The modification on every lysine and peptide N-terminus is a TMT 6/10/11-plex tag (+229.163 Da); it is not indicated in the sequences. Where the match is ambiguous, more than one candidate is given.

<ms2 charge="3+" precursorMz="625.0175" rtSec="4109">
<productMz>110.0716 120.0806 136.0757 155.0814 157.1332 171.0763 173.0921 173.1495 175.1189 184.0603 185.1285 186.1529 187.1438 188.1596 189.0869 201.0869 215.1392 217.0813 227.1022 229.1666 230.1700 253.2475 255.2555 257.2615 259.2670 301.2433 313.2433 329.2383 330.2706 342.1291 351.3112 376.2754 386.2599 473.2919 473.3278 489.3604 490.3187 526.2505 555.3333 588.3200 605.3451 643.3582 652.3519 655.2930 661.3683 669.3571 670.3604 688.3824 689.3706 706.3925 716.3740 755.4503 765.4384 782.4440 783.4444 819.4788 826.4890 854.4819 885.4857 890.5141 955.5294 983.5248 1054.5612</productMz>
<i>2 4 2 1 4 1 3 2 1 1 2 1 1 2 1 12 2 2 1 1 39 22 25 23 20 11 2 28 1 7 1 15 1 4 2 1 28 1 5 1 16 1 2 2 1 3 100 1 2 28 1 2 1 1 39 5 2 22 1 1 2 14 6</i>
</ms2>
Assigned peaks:
- 376.28: y1 +K
- 490.32: y2 +N
- 605.35: y3 +D
- 706.39: y4 +T
- 819.48: y5 +I
- 890.51: y6 +A
- 329.24: b1 +V
- 555.33: b3 +PE
- 670.36: b4 +D
- 783.44: b5 +L
- 854.48: b6 +A
- 983.52: b7 +E
- 1054.56: b8 +A
- 473.29: y2-NH3
- 588.32: y3-NH3
- 688.38: y4-H2O
- 689.37: y4-NH3
- 652.35: b4-H2O
- 765.44: b5-H2O
- 301.24: a1
- 755.45: a5
- 826.49: a6
- 955.53: a7
- 157.13: internal LA-CO
- 173.09: internal AE-CO
- 185.13: internal LA
- 187.14: internal IT-CO
- 189.09: internal TD-CO
- 201.09: internal AE
- 215.14: internal IT
- 217.08: internal TD
- 227.10: internal PE
- 342.13: internal PED
- 526.25: internal PEDLA
- 655.29: internal PEDLAE
- 230.17: whole tag
Best hit: VPEDLAEAITDNK
Confidence: 0.99
Chemical formula: C76[13C]8H139N17[15N]2O28
Theoretical neutral mass: 1872.0246 Da
Precursor mass error: +3.2 ppm
Explained intensity: 77%
Bonds covered: 11 of 12
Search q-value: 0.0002
Taxon: Pisum sativum

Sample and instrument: This sample is of Lathyrus oleraceus subsp. oleraceus origin. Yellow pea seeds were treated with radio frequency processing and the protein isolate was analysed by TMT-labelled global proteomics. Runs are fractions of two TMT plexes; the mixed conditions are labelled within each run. Protein digestion was performed with trypsin. The spectra were recorded on Q Exactive.